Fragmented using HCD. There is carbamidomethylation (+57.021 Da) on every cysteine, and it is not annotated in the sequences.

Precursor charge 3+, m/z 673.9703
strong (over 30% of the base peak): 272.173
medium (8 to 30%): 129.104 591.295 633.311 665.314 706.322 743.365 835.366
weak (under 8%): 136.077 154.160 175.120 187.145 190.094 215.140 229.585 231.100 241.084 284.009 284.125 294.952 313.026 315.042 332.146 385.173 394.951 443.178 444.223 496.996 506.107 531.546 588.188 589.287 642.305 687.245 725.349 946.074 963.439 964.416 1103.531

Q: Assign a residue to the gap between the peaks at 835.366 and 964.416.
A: Observed 129.050, residue mass 129.043, matched to glutamate (E).

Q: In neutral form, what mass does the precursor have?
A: 2018.889 Da [(m/z − 1.00728) × 3].

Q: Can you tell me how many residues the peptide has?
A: 18 amino acid residues.

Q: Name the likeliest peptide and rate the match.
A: TEKPADTPSEEEDFGDPR
Chance of being right: 99%
Could also be: none close

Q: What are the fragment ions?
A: y2 272.173; y6 706.322; b7 743.365; y5 591.295; y7 835.366; b7-H2O 725.349; y1 175.120; int. PSEE 443.178; y4 444.223; y8 964.416; b2 231.100; int. PADT 385.173; int. PAD 284.125

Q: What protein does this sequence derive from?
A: Choline transporter-like protein 5 (SLC44A5, Q8NCS7), residues 4 to 21.

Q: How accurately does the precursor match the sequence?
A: Calc. m/z 673.9641, error +9.2 ppm.